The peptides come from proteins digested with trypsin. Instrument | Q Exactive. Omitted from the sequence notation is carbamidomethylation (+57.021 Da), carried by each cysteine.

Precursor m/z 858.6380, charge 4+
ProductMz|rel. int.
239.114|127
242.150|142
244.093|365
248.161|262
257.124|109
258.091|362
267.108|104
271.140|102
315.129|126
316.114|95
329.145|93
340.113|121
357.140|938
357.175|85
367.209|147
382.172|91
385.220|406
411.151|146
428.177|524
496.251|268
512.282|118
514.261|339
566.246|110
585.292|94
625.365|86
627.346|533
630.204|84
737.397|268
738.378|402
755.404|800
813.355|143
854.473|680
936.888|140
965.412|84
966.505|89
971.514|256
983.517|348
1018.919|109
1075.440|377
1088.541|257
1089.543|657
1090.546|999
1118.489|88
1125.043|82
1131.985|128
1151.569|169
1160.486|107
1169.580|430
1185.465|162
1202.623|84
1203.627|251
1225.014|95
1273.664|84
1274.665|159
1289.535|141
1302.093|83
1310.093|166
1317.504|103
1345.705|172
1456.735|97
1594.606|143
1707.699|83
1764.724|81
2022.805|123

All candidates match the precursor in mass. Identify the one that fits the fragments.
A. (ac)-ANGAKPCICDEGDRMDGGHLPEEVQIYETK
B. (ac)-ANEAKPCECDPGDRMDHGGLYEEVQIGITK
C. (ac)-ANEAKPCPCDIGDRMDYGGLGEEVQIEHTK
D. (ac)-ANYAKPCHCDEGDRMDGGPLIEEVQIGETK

The peptide is (ac)-ANEAKPCPCDIGDRMDYGGLGEEVQIEHTK (C). b and y ions matched in the spectrum: 1 for A, 5 for B, 20 for C and 1 for D.

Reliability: confident, 99%
Annotated peaks:
ion	m/z
internal HT	239.114
internal QI	242.150
internal NE	244.093
y(2)	248.161
internal PC	258.091
internal EH	267.108
internal NEA	315.129
internal GEE	316.114
a(3)	329.145
b(3)-NH3	340.113
b(3)	357.140
internal EVQ	357.175
y(3)-H2O	367.209
y(3)	385.220
b(4)-NH3	411.151
b(4)	428.177
y(4)-H2O	496.251
y(4)	514.261
y(10)++	585.292
y(5)	627.346
internal PCPCD	630.204
y(6)-H2O	737.397
y(6)-NH3	738.378
y(6)	755.404
b(7)	813.355
y(7)	854.473
b(16)++	936.888
y(8)	983.517
b(19)++	1075.440
b(20)++	1131.985
y(10)-H2O	1151.569
b(21)++	1160.486
y(10)	1169.580
b(10)	1185.465
b(22)++	1225.014
b(23)++	1289.535
y(23)++	1310.093